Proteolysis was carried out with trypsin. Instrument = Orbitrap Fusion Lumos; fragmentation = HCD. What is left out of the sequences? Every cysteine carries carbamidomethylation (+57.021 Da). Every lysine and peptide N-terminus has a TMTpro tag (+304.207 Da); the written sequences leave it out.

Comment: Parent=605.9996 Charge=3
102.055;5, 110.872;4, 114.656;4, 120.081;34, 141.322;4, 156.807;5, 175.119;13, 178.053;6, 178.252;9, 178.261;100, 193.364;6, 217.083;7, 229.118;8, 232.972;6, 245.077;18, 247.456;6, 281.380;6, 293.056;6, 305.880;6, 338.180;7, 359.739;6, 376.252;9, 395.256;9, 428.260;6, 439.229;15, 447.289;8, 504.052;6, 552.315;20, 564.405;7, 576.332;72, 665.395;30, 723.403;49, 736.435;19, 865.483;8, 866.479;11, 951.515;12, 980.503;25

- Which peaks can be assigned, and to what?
  102.055 = immonium E, 120.081 = immonium F, 175.119 = y1, 217.083 = internal DE-CO, 229.118 = internal LD, 245.077 = internal DE, 338.180 = y2, 376.252 = b1, 439.229 = y3, 447.289 = b2, 552.315 = y4, 576.332 = b3, 665.395 = y5, 723.403 = b4, 736.435 = y6, 865.483 = y7, 951.515 = b6, 980.503 = y8

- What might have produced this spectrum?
    AAEFLDEALLTYR (secure)